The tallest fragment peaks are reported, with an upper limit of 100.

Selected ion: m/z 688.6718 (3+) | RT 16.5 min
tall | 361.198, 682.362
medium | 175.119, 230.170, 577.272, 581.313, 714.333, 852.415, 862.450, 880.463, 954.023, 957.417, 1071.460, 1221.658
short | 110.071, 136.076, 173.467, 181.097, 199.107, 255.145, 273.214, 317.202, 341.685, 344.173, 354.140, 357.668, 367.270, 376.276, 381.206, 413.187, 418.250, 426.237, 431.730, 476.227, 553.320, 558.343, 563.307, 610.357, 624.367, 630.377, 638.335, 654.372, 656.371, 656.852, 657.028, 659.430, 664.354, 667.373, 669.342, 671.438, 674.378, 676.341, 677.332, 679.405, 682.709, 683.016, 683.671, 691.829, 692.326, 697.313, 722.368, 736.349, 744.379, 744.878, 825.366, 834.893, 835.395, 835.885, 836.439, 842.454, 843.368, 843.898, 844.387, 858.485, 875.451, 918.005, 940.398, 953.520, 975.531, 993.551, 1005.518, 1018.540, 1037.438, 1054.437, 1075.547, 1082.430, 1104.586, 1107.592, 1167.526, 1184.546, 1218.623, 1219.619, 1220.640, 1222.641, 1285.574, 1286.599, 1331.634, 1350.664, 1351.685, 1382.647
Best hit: [+229.1629]-STYTPTLNNEHTDWR 99%
Elemental formula: C87[13C]4H135N24[15N]O30
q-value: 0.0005
Organism: Chlamydomonas reinhardtii
Precursor neutral mass: 2062.994 Da
Stretches of unproven order: P5-T6
Interpreted peaks: {"y1 +R": 175.119, "y2 +W": 361.198, "y3 +D": 476.227, "y4 +T": 577.272, "y5 +H": 714.333, "y5^2": 357.668, "y6 +E": 843.368, "y7 +N": 957.417, "y8 +N": 1071.460, "y9 +L": 1184.546, "y11 +PT": 1382.647, "y11^2": 691.829, "b1 +[+229.1629]-S": 317.202, "b2 +T": 418.250, "b3 +Y": 581.313, "b4 +T": 682.362, "b6 +PT": 880.463, "b7 +L": 993.551, "b8 +N": 1107.592, "b10 +NE": 1350.664, "b11^2 +H": 744.379, "b13^2 +TD": 852.415, "y2-NH3": 344.173, "y5-NH3": 697.313, "y6-H2O": 825.366, "y6-H2O^2": 413.187, "y7-NH3": 940.398, "y8-NH3": 1054.437, "y9-NH3": 1167.526, "b3-H2O": 563.307, "b4-H2O": 664.354, "b6-H2O": 862.450, "b7-H2O": 975.531, "b13-NH3^2": 843.898, "a3": 553.320, "a4": 654.372, "int(TP-H2O)": 181.097, "int(TP)": 199.107, "int(HTD)": 354.140, "int(PTLN)": 426.237, "immonium H": 110.071, "immonium Y": 136.076, "intact tag": 230.170, "y11^2 iso1": 692.326, "b11^2 iso1": 744.878}

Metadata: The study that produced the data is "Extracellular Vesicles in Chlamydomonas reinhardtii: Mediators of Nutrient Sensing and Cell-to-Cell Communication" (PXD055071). The sample was obtained from Chlamydomonas reinhardtii. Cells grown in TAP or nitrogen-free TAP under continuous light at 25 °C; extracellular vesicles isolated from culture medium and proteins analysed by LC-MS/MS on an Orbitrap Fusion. Experimental condition: material: extracellular vesicles from culture medium. Digestion of the proteins employed trypsin. The instrument was Orbitrap Fusion, and the fragmentation method was HCD.